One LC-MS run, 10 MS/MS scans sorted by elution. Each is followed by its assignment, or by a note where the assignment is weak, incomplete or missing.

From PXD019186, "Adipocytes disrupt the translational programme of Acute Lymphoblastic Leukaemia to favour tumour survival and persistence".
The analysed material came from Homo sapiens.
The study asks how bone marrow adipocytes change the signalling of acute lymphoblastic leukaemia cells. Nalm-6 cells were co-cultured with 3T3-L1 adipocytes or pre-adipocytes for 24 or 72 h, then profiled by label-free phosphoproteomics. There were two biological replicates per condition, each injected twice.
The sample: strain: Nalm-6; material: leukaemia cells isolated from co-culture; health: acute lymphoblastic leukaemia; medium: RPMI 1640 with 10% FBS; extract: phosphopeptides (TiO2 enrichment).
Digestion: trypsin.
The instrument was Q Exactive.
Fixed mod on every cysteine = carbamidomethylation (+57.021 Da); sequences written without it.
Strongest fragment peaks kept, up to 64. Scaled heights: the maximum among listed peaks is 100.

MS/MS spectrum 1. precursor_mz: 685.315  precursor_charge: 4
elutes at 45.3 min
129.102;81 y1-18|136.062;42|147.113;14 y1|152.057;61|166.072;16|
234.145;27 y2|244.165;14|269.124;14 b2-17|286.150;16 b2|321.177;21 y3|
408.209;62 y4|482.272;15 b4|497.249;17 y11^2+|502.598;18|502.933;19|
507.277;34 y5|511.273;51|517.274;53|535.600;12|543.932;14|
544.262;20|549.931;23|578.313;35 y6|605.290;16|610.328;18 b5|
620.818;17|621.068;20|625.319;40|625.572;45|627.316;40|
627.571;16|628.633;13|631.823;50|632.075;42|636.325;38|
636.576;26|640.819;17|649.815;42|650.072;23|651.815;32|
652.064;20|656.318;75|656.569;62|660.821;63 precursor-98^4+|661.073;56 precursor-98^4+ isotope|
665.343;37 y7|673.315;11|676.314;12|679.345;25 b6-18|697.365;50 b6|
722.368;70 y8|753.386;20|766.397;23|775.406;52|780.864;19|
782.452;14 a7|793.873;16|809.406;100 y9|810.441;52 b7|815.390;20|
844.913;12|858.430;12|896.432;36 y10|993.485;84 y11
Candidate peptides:
- ERPVQSLKTS(ph)RDTS(ph)PSSGSAVSSSK: about even, 40%
- ERPVQSLKT(ph)SRDTS(ph)PSSGSAVSSSK: less likely, 25%
- ERPVQSLKTSRDT(ph)S(ph)PSSGSAVSSSK: less likely, 15%
- ERPVQSLKT(ph)S(ph)RDTSPSSGSAVSSSK: less likely, 10%
Too few site-determining ions to place the modification firmly.
Protein match: Periphilin-1 (PPHLN1, Q8NEY8)
Measured neutral mass: 2737.231 Da

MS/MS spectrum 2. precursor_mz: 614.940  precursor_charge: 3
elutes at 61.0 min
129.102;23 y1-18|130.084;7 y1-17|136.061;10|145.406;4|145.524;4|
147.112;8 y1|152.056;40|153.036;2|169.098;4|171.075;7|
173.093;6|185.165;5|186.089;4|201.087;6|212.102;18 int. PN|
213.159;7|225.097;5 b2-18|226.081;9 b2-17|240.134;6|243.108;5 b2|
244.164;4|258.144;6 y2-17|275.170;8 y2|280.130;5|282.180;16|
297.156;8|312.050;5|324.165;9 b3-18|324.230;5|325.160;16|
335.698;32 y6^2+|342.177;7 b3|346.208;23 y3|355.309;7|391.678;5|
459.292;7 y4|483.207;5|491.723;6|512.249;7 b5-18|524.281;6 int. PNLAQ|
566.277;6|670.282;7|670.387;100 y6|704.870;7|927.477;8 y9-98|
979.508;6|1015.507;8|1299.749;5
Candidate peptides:
- QNVSTSNSGS(ph)MPNLAQK: about even, 55%
- QNVSTSNS(ph)GSMPNLAQK: less likely, 15%
- QNVS(ph)TSNSGSMPNLAQK: less likely, 10%
- QNVSTS(ph)NSGSMPNLAQK: less likely, 10%
Too few site-determining ions to place the modification firmly.
Protein match: FERM domain-containing protein 4B (FRMD4B, Q9Y2L6)
Measured neutral mass: 1841.798 Da

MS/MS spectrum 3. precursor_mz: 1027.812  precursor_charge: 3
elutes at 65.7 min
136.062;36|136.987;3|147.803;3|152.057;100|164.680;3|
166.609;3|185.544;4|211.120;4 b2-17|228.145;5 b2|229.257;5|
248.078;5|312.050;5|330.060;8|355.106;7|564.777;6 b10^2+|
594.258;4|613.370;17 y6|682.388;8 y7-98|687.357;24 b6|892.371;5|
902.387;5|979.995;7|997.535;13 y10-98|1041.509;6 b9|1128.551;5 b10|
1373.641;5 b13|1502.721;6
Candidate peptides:
- ARPSQFPEQSSSAQQNGSVSDIS(ph)PVQAAK: highly likely, 85%
Bonds covered: 6 of 28
Protein match: Kinesin-like protein KIF2A (KIF2A, O00139)
Measured neutral mass: 3080.414 Da

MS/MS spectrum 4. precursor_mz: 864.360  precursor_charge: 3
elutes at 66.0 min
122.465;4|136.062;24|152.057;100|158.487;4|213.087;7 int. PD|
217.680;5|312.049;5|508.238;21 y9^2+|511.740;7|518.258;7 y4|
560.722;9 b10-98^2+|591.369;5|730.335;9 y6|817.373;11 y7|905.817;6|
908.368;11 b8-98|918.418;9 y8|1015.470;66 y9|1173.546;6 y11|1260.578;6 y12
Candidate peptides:
- SRSLS(ph)NS(ph)NPDISGTPTSPDDEVR: less likely, 15%
- SRS(ph)LSNS(ph)NPDISGTPTSPDDEVR: less likely, 15%
- S(ph)RSLSNS(ph)NPDISGTPTSPDDEVR: less likely, 15%
- SRS(ph)LS(ph)NSNPDISGTPTSPDDEVR: less likely, 15%
Too few site-determining ions to place the modification firmly.
Measured neutral mass: 2590.058 Da

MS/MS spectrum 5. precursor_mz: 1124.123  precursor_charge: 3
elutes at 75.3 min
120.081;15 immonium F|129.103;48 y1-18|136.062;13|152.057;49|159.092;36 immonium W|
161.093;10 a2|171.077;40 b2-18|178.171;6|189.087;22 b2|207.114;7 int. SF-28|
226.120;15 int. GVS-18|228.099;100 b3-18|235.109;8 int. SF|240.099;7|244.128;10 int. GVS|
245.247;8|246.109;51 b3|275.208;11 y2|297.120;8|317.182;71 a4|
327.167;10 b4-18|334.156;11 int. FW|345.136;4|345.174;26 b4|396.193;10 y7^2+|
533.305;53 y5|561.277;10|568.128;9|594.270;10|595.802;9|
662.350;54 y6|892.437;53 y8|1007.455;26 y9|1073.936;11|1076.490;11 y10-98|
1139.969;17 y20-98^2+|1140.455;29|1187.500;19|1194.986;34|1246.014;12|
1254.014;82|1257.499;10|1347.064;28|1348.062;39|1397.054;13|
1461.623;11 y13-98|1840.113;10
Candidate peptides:
- STGVSFWTQDSDENEQEQQS(ph)DTEEGSNKK: more likely than not, 75%
- STGVSFWTQDS(ph)DENEQEQQSDTEEGSNKK: less likely, 10%
Too few site-determining ions to place the modification firmly.
Protein match: Protein phosphatase 1 regulatory subunit 12A (PPP1R12A, O14974)
Measured neutral mass: 3369.347 Da

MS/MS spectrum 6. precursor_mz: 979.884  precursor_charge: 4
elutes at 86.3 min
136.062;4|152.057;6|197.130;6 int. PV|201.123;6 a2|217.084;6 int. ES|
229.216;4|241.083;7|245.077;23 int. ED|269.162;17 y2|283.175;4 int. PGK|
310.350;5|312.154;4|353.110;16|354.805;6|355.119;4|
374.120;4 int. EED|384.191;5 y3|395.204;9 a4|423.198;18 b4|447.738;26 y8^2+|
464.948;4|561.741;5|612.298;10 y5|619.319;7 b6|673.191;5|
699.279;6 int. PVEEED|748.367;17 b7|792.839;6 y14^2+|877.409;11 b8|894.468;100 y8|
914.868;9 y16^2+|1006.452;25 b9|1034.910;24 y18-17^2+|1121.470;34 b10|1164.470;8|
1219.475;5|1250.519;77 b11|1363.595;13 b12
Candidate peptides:
- DLGHPVEEEDELES(ph)GDQEDEDDESEDPGKDLDHI: highly likely, 85%
- DLGHPVEEEDELESGDQEDEDDES(ph)EDPGKDLDHI: less likely, 5%
Too few site-determining ions to place the modification firmly.
Bonds covered: 14 of 33
Protein match: General vesicular transport factor p115 (USO1, O60763)
Measured neutral mass: 3915.507 Da

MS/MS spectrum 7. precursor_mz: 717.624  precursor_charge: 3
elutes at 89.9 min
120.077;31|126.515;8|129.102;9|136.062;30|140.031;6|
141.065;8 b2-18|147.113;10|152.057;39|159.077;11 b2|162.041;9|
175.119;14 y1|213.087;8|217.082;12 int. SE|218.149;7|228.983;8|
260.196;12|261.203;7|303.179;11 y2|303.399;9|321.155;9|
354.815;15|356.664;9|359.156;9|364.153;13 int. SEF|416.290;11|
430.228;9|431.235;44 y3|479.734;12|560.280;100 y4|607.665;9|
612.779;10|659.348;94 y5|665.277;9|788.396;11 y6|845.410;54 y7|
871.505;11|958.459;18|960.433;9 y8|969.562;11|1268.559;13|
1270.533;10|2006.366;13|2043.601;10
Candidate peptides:
- ASMSEFLES(ph)EDGEVEQQR: more likely than not, 65%
- ASMS(ph)EFLESEDGEVEQQR: less likely, 25%
Too few site-determining ions to place the modification firmly.
Protein match: Polycomb protein SUZ12 (SUZ12, Q15022)
Measured neutral mass: 2149.850 Da

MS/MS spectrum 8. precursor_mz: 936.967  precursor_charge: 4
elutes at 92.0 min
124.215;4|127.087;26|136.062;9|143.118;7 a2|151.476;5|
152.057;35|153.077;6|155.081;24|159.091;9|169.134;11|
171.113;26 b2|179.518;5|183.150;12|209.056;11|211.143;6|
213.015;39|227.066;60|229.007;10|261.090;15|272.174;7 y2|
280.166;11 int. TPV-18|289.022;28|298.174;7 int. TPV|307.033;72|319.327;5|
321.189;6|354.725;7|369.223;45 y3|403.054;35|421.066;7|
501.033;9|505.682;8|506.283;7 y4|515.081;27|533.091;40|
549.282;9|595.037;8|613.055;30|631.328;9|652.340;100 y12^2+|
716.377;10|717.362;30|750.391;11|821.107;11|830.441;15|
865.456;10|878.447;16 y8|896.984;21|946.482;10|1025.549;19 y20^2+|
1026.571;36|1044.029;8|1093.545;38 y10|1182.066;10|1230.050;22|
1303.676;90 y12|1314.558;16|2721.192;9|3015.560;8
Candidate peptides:
- VAS(ph)PLS(ph)PTSLTHTSRPPAALTPVPLSQGDLSHPPR: less likely, 30%
- VASPLS(ph)PTS(ph)LTHTSRPPAALTPVPLSQGDLSHPPR: less likely, 5%
- VAS(ph)PLSPTS(ph)LTHTSRPPAALTPVPLSQGDLSHPPR: less likely, 5%
- VASPLS(ph)PTSLTHTS(ph)RPPAALTPVPLSQGDLSHPPR: less likely, 5%
Too few site-determining ions to place the modification firmly.
Measured neutral mass: 3743.839 Da

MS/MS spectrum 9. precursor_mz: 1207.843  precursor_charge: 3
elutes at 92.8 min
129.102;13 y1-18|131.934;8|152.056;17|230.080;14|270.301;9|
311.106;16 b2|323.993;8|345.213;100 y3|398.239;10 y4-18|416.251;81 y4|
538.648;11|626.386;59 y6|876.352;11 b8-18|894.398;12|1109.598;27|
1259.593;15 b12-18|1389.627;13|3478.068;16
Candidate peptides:
- YM(ox)AENPTAGVVQEEEEDNLEYDS(ph)DGNPIAPTK: about even, 60%
Measured neutral mass: 3620.507 Da

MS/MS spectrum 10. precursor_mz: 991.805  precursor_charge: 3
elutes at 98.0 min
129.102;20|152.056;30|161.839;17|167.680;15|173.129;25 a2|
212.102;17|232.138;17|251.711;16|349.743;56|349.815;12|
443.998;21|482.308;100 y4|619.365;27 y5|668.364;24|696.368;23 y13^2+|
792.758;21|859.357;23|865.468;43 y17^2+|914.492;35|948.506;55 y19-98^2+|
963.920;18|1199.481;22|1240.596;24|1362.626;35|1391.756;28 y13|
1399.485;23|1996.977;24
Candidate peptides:
- TVQS(ph)PNSSVPS(ph)PGLAGPVTMTSVHPPIR: about even, 45%
- T(ph)VQSPNSSVPS(ph)PGLAGPVTMTSVHPPIR: less likely, 5%
Too few site-determining ions to place the modification firmly.
Measured neutral mass: 2972.393 Da